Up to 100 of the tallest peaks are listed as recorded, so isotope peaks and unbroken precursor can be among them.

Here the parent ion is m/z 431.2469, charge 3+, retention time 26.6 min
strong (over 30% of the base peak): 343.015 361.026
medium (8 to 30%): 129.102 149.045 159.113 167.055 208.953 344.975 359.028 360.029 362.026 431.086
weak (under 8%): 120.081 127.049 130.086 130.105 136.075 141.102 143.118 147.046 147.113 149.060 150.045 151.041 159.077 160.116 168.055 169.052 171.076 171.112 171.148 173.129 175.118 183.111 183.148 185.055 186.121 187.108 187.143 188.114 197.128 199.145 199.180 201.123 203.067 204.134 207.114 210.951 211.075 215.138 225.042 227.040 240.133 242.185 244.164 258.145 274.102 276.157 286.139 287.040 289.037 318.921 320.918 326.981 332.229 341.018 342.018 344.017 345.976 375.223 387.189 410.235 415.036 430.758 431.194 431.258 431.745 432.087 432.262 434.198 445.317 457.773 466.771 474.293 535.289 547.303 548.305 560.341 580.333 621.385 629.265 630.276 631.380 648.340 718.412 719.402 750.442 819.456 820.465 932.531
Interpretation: IKNYEAVVVEK
Probability correct: 90%
Precursor mass error: +0.4 ppm; Matched intensity: 10%; Bond coverage: 6 of 10; Measured neutral mass: 1290.719 Da; Stretches of unproven order: I1-K2, N3-E5, A6-V7
Peak identities: 129.102 -> y1-H2O, 130.086 -> y1-NH3, 130.105 -> y1-H2O iso1, 136.075 -> imm Y, 147.113 -> y1, 188.114 -> y3^2+, 242.185 -> b2, 258.145 -> y2-H2O, 276.157 -> y2, 375.223 -> y3, 474.293 -> y4, 648.340 -> b5

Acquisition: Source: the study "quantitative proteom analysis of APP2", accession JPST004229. Biological source: Arabidopsis thaliana. Enzymatic digestion was performed using trypsin. MS2 spectra: HCD, acquired on Orbitrap Exploris 480.